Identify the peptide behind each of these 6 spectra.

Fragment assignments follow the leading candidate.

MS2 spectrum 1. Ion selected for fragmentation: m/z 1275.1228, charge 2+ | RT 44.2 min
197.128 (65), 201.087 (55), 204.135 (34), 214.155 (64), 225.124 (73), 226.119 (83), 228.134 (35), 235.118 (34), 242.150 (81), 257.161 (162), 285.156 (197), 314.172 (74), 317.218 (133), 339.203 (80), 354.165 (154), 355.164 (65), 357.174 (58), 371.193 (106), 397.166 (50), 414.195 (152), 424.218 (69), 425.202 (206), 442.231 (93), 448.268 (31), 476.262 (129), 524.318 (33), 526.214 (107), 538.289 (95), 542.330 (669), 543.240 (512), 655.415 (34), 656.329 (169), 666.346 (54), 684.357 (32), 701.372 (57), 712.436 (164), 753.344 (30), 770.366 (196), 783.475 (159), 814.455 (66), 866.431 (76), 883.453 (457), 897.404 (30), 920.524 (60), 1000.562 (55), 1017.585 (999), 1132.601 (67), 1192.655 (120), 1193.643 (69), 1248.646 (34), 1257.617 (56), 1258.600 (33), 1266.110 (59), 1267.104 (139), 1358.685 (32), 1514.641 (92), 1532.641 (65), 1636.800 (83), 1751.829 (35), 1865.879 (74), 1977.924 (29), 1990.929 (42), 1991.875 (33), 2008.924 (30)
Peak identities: {"y10": 1017.585, "y5": 542.330, "b4-NH3": 425.202, "y7": 712.436, "y8": 783.475, "b3-NH3": 354.165, "y3": 317.218, "internal PHAGL": 476.262, "b3": 371.193, "b5-NH3": 538.289, "b4": 442.231, "b13-H2O": 1514.641, "internal PQ": 226.119, "y15": 1636.800, "b2": 242.150, "internal LPQ": 339.203, "internal LEA": 314.172, "y17": 1865.879, "b2-NH3": 225.124, "b4-H2O": 424.218, "y11": 1132.601, "b13": 1532.641, "a2": 214.155, "y9": 920.524, "p-H2O²⁺": 1266.110, "internal LEN": 357.174, "internal EA": 201.087, "y10-NH3": 1000.562, "b6-H2O": 666.346, "y16": 1751.829, "y6": 655.415, "y2": 204.135, "internal PH": 235.118, "y13-NH3": 1358.685, "b6": 684.357}
Possible identities:
#1 QLEALENDNFQDDPHAGLPQLGK [99%]
Modifications: none | Theoretical neutral mass: 2548.2194 Da | Mass error: +4.6 ppm | Bonds covered: 15 of 22 | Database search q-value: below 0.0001 | Source protein: Zinc finger HIT domain-containing protein 1 (ZNHIT1, O43257) | Protein's organism: Homo sapiens

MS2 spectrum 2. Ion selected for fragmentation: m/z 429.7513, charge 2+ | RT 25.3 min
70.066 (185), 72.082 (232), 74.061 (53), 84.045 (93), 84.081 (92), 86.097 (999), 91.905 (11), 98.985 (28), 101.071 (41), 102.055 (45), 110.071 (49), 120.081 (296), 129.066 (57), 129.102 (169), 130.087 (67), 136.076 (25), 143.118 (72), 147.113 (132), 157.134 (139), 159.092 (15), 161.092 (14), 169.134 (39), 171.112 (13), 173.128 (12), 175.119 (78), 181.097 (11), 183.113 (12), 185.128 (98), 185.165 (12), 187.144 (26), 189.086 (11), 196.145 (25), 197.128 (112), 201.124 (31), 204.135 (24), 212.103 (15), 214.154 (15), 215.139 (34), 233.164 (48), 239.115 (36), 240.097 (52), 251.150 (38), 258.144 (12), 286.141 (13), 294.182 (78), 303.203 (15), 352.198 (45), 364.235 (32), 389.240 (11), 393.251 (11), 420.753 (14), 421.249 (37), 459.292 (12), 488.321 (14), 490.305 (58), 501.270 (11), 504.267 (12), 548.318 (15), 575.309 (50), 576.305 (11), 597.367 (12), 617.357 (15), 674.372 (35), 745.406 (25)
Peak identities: {"immonium L/I": 86.097, "immonium V": 72.082, "y1-H2O": 129.102, "a2": 157.134, "y1": 147.113, "b2": 185.128, "immonium E-H2O": 84.045, "immonium K-NH3": 84.081, "internal AV-CO": 143.118, "y1-NH3": 130.087, "y5": 575.309, "immonium E": 102.055, "y6": 674.372, "y7": 745.406, "internal VAD": 286.141, "internal AV": 171.112, "y4": 504.267, "y2-H2O": 258.144, "y3": 389.240}
Possible identities:
#1 LAVADLEK [99%]
Modifications: none | Theoretical neutral mass: 857.4858 Da | Mass error: +2.6 ppm | Bonds covered: 6 of 7 | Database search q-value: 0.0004 | Source protein: Centromere protein F (CENPF, P49454) | Protein's organism: Homo sapiens

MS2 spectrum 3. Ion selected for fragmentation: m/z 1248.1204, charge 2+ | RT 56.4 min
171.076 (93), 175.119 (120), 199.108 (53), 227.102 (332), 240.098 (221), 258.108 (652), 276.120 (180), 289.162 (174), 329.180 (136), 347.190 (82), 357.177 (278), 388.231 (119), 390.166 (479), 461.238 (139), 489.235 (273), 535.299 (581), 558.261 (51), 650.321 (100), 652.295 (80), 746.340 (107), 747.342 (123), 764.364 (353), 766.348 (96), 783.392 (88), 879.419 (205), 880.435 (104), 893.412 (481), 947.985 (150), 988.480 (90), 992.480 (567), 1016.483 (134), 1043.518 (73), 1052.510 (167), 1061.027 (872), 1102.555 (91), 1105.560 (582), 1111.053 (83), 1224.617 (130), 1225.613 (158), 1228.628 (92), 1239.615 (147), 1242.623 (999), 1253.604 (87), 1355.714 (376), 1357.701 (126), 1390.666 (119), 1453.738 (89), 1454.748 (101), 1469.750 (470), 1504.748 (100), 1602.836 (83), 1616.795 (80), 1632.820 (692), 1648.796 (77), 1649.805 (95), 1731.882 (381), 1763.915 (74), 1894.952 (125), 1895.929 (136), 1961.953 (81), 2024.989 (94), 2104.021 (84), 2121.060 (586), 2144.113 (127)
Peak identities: {"y11": 1242.623, "y18²⁺": 1061.027, "y14": 1632.820, "b3-H2O": 258.108, "y18": 2121.060, "y10": 1105.560, "y5": 535.299, "y9": 992.480, "y8": 893.412, "internal PEY": 390.166, "y13": 1469.750, "b15": 1731.882, "y12": 1355.714, "y7": 764.364, "internal PE": 227.102, "b4-H2O": 357.177, "internal VPEY": 489.235, "b3": 276.120, "y3": 289.162, "y18-NH3²⁺": 1052.510, "y11-NH3": 1225.613, "y16²⁺": 947.985, "p-NH3²⁺": 1239.615, "y11-H2O": 1224.617, "y16": 1894.952, "y7-NH3": 747.342, "y1": 175.119, "y4": 388.231, "b12": 1390.666, "b7-H2O": 746.340, "y6": 650.321, "b2-H2O": 171.076, "b11": 1253.604, "y18-NH3": 2104.021, "b14": 1602.836, "internal PEYVY": 652.295, "internal PE-CO": 199.108}
Possible identities:
#1 TSSVPEYVYNLHLVENDFVGGR [99%]
Modifications: none | Theoretical neutral mass: 2494.2129 Da | Mass error: +5.4 ppm | Bonds covered: 16 of 21 | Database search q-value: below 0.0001 | Source protein: Plakophilin-2 (PKP2, Q99959) | Protein's organism: Homo sapiens

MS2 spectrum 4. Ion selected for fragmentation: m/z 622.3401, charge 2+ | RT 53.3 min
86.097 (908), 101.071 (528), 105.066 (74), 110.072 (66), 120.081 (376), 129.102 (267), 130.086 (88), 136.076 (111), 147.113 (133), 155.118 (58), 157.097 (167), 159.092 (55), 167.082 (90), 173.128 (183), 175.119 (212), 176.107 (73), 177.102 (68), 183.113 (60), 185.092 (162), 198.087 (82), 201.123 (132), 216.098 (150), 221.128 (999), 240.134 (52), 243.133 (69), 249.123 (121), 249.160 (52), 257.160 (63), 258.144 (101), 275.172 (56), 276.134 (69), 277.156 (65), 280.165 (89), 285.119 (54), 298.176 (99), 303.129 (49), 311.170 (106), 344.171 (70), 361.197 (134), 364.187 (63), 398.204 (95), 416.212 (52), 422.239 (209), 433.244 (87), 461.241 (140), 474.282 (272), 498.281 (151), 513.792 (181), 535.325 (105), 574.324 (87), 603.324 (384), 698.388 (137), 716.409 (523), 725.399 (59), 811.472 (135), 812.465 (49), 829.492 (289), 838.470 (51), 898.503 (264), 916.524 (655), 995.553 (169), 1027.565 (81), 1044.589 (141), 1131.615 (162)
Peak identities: {"a2": 221.128, "immonium L/I": 86.097, "immonium Q": 101.071, "immonium F": 120.081, "y1-H2O": 129.102, "y7": 898.503, "y3": 422.239, "y8": 995.553, "y8²⁺": 498.281, "internal PSLY": 461.241, "y5": 698.388, "y6": 811.472, "y1": 147.113, "b2": 249.123, "immonium Y": 136.076, "y4": 535.325, "y2-NH3": 258.144, "internal PSL": 298.176, "internal PSL-H2O": 280.165, "y1-NH3": 130.086, "internal PSLYI": 574.324, "y2-H2O": 257.160, "internal SLY": 364.187, "y2": 275.172}
Possible identities:
#1 TFPSLYIFQK [99%]
Modifications: none | Theoretical neutral mass: 1242.6649 Da | Mass error: +0.6 ppm | Bonds covered: 8 of 9 | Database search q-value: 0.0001 | Source protein: TBC1 domain family member 12 (TBC1D12, O60347) | Protein's organism: Homo sapiens

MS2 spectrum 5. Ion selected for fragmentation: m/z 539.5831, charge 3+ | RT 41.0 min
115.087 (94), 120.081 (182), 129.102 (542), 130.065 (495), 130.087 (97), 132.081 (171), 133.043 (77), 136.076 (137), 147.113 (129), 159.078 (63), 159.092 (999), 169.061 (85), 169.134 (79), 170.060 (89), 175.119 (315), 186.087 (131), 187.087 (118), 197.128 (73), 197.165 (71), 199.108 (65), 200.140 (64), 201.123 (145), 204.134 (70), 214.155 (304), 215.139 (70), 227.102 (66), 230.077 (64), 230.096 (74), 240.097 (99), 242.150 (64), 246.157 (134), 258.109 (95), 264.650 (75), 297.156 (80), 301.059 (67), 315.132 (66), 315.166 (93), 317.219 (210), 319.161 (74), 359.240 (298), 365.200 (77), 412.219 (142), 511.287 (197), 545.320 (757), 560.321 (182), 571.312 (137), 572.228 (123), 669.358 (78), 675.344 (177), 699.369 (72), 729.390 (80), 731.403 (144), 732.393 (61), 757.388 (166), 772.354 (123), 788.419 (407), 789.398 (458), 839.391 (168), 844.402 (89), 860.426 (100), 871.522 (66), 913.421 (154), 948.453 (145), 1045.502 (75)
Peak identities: {"immonium W": 159.092, "y4": 545.320, "y6": 788.419, "y1": 175.119, "y3": 359.240, "y7": 948.453, "y5": 731.403, "y2": 246.157, "b2": 186.087, "b5": 572.228, "b2-NH3": 169.061, "immonium C(cam)": 133.043, "y8": 1045.502, "y4-NH3²⁺": 264.650, "b3": 315.132}
Possible identities:
#1 ANEQEPC[Carbamidomethyl]GWWLAR [99%]
Modifications: carbamidomethylation on C7 | Theoretical neutral mass: 1615.7202 Da | Mass error: +4.5 ppm | Bonds covered: 10 of 12 | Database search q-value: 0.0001 | Source protein: RNA-binding protein FXR2 (FXR2, P51116) | Protein's organism: Homo sapiens

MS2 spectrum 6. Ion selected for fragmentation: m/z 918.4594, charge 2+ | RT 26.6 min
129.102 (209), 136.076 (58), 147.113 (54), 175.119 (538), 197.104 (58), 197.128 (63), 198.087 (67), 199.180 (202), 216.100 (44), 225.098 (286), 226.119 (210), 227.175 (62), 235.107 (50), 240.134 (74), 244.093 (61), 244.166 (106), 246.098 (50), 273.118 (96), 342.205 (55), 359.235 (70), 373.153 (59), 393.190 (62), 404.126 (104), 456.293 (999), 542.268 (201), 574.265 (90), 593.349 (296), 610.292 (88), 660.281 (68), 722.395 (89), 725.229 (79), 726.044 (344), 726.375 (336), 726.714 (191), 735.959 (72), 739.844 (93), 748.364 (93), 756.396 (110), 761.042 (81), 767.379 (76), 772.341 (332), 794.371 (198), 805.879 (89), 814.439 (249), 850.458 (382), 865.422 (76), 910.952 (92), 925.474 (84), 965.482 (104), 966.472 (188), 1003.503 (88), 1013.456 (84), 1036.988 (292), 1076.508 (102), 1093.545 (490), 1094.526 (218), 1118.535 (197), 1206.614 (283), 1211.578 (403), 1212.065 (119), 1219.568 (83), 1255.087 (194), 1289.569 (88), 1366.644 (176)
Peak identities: {"y4": 456.293, "y1": 175.119, "y9": 1093.545, "y7": 850.458, "y5": 593.349, "y10": 1206.614, "a2": 199.180, "y11": 1366.644, "y8": 965.482, "internal DQC[Carbamidomethyl]": 404.126, "y9-NH3": 1076.508, "y6": 722.395, "y3": 359.235, "b2": 227.175, "b3": 342.205}
Possible identities:
#1 LLDQC[Carbamidomethyl]IQDQEHPAIR [99%]
Modifications: carbamidomethylation on C5 | Theoretical neutral mass: 1834.8996 Da | Mass error: +2.5 ppm | Bonds covered: 12 of 14 | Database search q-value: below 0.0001 | Source protein: Ran-binding protein 6 (RANBP6, O60518) | Protein's organism: Homo sapiens

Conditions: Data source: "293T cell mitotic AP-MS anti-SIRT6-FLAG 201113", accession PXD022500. Sample: Homo sapiens. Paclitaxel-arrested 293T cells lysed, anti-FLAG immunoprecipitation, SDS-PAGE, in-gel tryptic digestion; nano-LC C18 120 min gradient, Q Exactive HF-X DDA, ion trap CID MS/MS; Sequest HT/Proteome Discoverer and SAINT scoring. Recorded for this sample: strain: HEK293T; material: cells; treatment: paclitaxel (mitotic arrest); time: mitosis; medium: DMEM with 10% fetal bovine serum; extract: anti-FLAG immunoprecipitation, in-gel digest. Protease: trypsin. Fragmentation type: HCD.